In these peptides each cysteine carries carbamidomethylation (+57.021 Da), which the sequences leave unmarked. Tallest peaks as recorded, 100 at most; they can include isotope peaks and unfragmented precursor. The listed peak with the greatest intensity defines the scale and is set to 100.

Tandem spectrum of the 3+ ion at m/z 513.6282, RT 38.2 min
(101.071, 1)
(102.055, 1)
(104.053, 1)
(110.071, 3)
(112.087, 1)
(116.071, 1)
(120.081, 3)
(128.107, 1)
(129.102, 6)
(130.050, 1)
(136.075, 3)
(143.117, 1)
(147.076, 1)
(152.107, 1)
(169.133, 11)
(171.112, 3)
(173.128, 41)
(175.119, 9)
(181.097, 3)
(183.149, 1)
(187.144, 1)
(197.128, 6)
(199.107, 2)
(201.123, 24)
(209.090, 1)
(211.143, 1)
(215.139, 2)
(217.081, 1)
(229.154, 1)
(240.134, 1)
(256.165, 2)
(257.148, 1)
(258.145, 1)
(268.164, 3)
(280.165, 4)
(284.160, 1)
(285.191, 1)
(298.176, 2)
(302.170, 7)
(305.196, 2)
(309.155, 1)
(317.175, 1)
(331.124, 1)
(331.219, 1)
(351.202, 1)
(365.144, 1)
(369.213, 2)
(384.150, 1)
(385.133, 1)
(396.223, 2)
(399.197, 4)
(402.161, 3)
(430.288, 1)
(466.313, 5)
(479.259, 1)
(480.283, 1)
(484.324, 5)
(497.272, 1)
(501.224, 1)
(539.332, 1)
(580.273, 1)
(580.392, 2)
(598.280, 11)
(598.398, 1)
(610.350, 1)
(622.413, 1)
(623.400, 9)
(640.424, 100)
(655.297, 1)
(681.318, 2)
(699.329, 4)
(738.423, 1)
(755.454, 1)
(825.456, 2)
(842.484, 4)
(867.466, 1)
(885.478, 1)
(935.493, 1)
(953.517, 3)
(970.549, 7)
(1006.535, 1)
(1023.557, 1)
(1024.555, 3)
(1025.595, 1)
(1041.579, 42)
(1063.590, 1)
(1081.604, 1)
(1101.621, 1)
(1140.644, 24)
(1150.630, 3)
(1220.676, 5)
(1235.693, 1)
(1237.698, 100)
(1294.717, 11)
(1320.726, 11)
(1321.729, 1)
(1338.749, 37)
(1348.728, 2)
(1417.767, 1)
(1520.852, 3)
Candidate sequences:
* SLTPVAQSDPLVRR (high, 99%)
Molecular formula: C66H115N21O21; Mass error: +3.3 ppm; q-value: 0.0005; From protein: Caprin-1 (Caprin1, Q60865); Residues: 341-354; Organism: Mus musculus; Precursor neutral mass: 1537.863 Da; Stretches of unproven order: S1-L2, P10-L11
Peaks accounted for: 101.071 (Q immonium), 112.087 (R-NH3 immonium), 143.117 (int VA-CO), 169.133 (int PV-CO), 171.112 (int VA), 173.128 (a2), 175.119 (y1), 181.097 (int TP-H2O), 183.149 (int PL-CO), 187.144 (int LT-CO), 197.128 (int PV), 199.107 (int TP), 201.123 (b2), 211.143 (int PL), 215.139 (int LT), 268.164 (int PVA), 280.165 (int TPV-H2O), 284.160 (b3-H2O), 298.176 (int TPV), 302.170 (b3), 331.124 (int QSD), 331.219 (y2), 369.213 (int TPVA), 396.223 (int PVAQ), 402.161 (int AQSD), 430.288 (y3), 466.313 (int PLVR), 480.283 (b5-H2O), 598.280 (int PVAQSD), 610.350 (y11-H2O^2+), 623.400 (y5-NH3), 640.424 (y5), 738.423 (y6-NH3), 755.454 (y6), 825.456 (y7-NH3), 842.484 (y7), 953.517 (y8-NH3), 970.549 (y8), 1024.555 (y9-NH3), 1041.579 (y9), 1140.644 (y10), 1220.676 (y11-NH3), 1237.698 (y11), 1320.726 (y12-H2O), 1321.729 (y12-H2O isotope), 1338.749 (y12)

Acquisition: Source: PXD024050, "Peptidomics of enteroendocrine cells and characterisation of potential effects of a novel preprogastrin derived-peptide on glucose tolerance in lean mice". Sample: Mus musculus. No digest: the peptides were measured without adding a protease. Spectra were acquired on Q Exactive.